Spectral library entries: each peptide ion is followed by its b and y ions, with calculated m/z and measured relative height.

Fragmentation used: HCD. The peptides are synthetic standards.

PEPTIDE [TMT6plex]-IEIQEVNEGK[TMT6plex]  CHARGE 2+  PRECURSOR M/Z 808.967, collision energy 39
343.254	61	b1
376.276	20	y1
433.297	53	y2
472.297	100	b2
562.340	13	y3
585.381	23	b3
676.383	22	y4
713.440	21	b4
775.451	13	y5
842.482	25	b5
904.494	8	y6
941.551	8	b6
1032.552	7	y7
1055.593	4	b7
1145.636	4	y8
1184.636	3	b8
1274.679	3	y9

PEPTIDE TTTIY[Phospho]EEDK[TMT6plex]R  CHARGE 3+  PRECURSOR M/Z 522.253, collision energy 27
203.103	16	b2
266.692	11	y2++
324.206	1	y3++
388.727	2	y4++
453.248	2	y5++
532.377	2	y2
574.763	28	y6++
631.305	27	y7++
681.829	100	y8++
732.353	7	y9++

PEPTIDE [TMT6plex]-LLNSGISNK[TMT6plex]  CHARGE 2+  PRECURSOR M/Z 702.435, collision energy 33
343.254	100	b1
376.276	61	y1
456.338	59	b2
490.319	27	y2
570.381	42	b3
577.351	66	y3
657.413	30	b4
690.435	15	y4
714.435	24	b5
747.456	40	y5
827.519	29	b6
834.488	32	y6
914.551	15	b7
948.531	71	y7
1028.594	18	b8
1061.615	76	y8

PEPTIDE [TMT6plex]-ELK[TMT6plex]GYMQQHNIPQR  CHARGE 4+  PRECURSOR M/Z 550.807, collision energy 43
175.119	69	y1
303.178	7	y2
359.213	14	b1
382.712	7	y6++
400.230	73	y3
415.281	15	b3++
443.792	58	b4++
472.297	7	b2
513.314	29	y4
525.323	100	b5++
563.305	10	b10+++
590.844	56	b6++
627.357	47	y5
654.873	47	b7++
718.902	19	b8++
764.416	18	y6
1049.640	2	b5

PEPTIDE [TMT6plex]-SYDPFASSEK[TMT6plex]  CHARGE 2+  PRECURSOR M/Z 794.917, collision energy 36
317.202	13	b1
376.276	16	y1
480.266	9	b2
505.318	6	y2
592.350	8	y3
595.292	100	b3
679.382	12	y4
692.345	2	b4
750.419	9	y5
839.414	7	b5
897.488	3	y6
910.451	5	b6
994.541	59	y7
997.483	2	b7
1084.515	1	b8
1109.568	4	y8
1213.557	3	b9
1272.631	3	y9